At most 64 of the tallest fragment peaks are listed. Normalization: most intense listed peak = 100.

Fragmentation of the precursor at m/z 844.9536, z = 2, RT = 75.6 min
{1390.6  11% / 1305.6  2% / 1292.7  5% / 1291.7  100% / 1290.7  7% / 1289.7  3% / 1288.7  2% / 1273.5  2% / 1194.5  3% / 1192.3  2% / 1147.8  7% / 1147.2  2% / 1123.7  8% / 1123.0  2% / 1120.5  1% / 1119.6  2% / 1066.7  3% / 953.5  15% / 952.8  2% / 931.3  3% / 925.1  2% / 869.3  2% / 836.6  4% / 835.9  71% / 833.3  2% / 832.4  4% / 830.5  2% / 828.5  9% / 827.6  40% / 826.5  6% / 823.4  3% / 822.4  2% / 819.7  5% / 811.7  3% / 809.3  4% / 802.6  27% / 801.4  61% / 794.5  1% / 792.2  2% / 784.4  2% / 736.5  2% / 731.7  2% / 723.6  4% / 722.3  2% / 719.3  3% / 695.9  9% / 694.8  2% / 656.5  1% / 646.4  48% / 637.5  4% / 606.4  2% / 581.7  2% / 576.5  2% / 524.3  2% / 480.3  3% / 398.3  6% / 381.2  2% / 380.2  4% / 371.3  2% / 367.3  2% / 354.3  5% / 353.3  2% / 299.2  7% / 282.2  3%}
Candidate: QGIVPAGLTENELWR[Label:13C(6)]
Probability correct: 0.99
Modifications: a heavy SILAC label on R15
Molecular formula: C69[13C]6H119N21O23
Calculated mass: 1687.8989 Da
Error: -3.7 ppm
Matched intensity: 58%
Bonds covered: 8 of 14
Residues whose order the peaks leave open: Q1-I3, T9-E10, N11-E12, L13-R15
Fragment matches: {"y3": 480.3, "y5": 723.6, "y7": 953.5, "y8": 1066.7, "y9": 1123.7, "y10": 1194.5, "y11": 1291.7, "y11^2+": 646.4, "y12": 1390.6, "y12^2+": 695.9, "b3": 299.2, "b4": 398.3, "y11-18^2+": 637.5, "b3-17": 282.2, "b4-18": 380.2, "b7-17": 606.4, "b8-17": 719.3, "b9-18": 819.7, "precursor-18^2+": 835.9, "y11 isotope": 1292.7}

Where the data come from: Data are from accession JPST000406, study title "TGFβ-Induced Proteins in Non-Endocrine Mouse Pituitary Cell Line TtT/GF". organism=Mus musculus. TtT/GF cells SILAC-labelled (light Arg/Lys vs 13C6 Arg/Lys); vehicle (light) mixed with TGFβ or SB431542 (heavy) samples; proteins fractionated into about 24 fractions; LC-MS/MS on LTQ Orbitrap. Sample details: strain: TtT/GF; material: cultured cells; silac mix: vehicle (light) and TGFβ (heavy); fraction: fraction 5. Digestion was done with trypsin. The instrument in this experiment was LTQ Orbitrap. Fragments were measured at unit resolution, so match them within 0.5 m/z.